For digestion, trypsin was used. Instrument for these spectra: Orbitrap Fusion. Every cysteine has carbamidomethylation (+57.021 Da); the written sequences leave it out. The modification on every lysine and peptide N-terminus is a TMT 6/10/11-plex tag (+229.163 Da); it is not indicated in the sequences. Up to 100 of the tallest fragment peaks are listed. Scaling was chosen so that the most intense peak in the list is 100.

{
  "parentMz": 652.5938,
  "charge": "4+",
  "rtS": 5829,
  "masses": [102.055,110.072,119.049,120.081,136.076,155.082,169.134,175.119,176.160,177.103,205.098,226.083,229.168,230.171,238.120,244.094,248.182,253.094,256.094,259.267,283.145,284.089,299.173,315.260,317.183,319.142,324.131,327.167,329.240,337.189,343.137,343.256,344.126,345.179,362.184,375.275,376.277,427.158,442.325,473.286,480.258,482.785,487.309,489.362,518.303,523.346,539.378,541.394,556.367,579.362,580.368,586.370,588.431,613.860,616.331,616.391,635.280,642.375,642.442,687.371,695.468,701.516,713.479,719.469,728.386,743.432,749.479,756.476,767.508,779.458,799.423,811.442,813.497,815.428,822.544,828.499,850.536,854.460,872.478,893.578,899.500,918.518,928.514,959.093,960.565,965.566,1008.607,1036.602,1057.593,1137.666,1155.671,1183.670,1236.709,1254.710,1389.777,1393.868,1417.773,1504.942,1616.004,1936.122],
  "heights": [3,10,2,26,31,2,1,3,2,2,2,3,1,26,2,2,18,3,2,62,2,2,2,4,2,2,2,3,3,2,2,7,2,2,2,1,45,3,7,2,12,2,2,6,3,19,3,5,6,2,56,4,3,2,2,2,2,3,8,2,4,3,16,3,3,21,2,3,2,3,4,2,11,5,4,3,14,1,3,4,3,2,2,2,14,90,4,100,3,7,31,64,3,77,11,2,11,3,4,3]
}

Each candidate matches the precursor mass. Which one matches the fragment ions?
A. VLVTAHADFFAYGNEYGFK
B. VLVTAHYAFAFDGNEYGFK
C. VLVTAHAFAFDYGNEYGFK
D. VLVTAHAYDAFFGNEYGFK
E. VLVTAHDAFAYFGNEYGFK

Selected: E, VLVTAHDAFAYFGNEYGFK.

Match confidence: confident, 99%
Peak assignments: 376.28: y1, 523.35: y2, 580.37: y3, 743.43: y4, 872.48: y5, 329.24: b1, 442.33: b2, 541.39: b3, 642.44: b4, 713.48: b5, 850.54: b6, 965.57: b7, 1036.60: b8, 1183.67: b9, 1254.71: b10, 1417.77: b11, 811.44: b13^2, 854.46: y5-18, 695.47: b5-18, 1236.71: b10-18, 822.54: a6, 1008.61: a8, 1155.67: a9, 1389.78: a11, 177.10: int. FG-28, 205.10: int. FG, 226.08: int. NE-18, 244.09: int. NE, 253.09: int. HD, 319.14: int. FGN, 324.13: int. AHD, 102.06: imm(E), 110.07: imm(H), 120.08: imm(F), 136.08: imm(Y), 230.17: tag ion